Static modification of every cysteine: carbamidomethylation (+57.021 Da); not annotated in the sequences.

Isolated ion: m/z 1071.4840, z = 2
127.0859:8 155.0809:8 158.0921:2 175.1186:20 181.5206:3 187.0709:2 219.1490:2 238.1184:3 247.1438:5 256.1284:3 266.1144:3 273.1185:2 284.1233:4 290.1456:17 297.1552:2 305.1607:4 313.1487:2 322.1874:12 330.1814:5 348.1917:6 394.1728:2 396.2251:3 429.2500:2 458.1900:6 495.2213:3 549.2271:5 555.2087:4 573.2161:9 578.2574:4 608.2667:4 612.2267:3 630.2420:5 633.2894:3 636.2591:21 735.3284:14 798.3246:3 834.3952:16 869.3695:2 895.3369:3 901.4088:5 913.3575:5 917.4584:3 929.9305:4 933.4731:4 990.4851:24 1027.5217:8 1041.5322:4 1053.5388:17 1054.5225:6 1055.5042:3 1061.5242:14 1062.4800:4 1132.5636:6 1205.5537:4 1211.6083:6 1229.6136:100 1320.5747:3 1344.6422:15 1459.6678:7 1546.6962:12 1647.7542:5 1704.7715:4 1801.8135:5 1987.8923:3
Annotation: a2 at 127.0859 | b2 at 155.0809 | y1-NH3 at 158.0921 | y1 at 175.1186 | internal-EG at 187.0709 | a3 at 256.1284 | b3-H2O at 266.1144 | y2-NH3 at 273.1185 | b3 at 284.1233 | y2 at 290.1456 | internal-PAAG at 297.1552 | internal-GPGT at 313.1487 | internal-PAAGV at 396.2251 | internal-PGTSD at 458.1900 | b6 at 495.2213 | y5 at 549.2271 | internal-PGTSDD at 573.2161 | b7-H2O at 578.2574 | y6 at 636.2591 | y7 at 735.3284 | b9 at 798.3246 | y8 at 834.3952 | b10-H2O at 895.3369 | y19++ at 901.4088 | b10 at 913.3575 | y20++ at 929.9305 | y9 at 933.4731 | y10 at 990.4851 | y11 at 1061.5242 | precursor-H2O++ at 1062.4800 | y12 at 1132.5636 | y13-H2O at 1211.6083 | y13 at 1229.6136 | y14 at 1344.6422 | y15 at 1459.6678 | y16 at 1546.6962 | y17 at 1647.7542 | y18 at 1704.7715 | y19 at 1801.8135 | y21 at 1987.8923
Suggested sequence: GPEGPGTSDDPAAGVVVSGSDDR, secure
Modifications: none
Molecular formula: C86H136N26O38
Bond coverage: 19 of 22
Species: Toxoplasma gondii
Precursor neutral mass: 2140.953 Da
Stretches of unproven order: G1-P2, G19-D21

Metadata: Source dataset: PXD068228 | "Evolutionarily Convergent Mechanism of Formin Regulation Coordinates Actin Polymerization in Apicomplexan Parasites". In terms of species, the sample is from Toxoplasma gondii ME49. Experimental condition: strain: ME49; extract: in-gel tryptic digest. Protein digestion was performed with trypsin. MS used: Orbitrap Eclipse.